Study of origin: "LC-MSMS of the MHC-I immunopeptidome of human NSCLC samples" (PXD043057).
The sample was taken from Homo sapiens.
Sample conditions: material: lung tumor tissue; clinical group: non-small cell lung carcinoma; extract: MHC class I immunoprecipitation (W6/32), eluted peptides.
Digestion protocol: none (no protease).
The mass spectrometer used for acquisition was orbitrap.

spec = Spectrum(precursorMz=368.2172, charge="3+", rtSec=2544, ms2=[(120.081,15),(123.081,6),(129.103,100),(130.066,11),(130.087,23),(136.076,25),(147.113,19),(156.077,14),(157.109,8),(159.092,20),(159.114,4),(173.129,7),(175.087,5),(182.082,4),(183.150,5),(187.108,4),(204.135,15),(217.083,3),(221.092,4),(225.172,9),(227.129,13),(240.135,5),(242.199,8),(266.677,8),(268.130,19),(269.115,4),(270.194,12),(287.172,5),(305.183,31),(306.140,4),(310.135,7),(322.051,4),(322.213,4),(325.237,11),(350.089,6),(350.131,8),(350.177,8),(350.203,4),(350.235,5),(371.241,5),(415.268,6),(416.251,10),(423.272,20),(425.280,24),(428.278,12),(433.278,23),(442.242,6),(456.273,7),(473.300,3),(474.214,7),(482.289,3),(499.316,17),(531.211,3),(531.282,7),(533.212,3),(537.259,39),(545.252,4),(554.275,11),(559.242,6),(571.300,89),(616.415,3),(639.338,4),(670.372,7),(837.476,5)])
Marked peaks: 147.113 [y1 +K] | 204.135 [y2 +G] | 305.183 [y3 +T] | 433.278 [y4 +K] | 266.677 [y5++ +V] | 270.194 [b2 +RI] | 456.273 [b3 +W] | 571.300 [b4 +D] | 670.372 [b5 +V] | 129.103 [y1-H2O] | 130.087 [y1-NH3] | 187.108 [y2-NH3] | 287.172 [y3-H2O] | 415.268 [y4-H2O] | 416.251 [y4-NH3] | 554.275 [b4-NH3] | 242.199 [a2] | 428.278 [a3] | 159.092 [imm. W]
Proposed peptide: RIWDVKTGK
Certainty: 99%
Modifications: none | Formula: C50H83N15O13 | Calculated mass: 1101.6295 Da | Error: +0.3 ppm | Matched intensity: 52% | Cleavages seen: 7 of 8 | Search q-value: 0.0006 | From protein: WD repeat-containing protein 5 (WDR5, P61964) | Observed mass: 1101.630 Da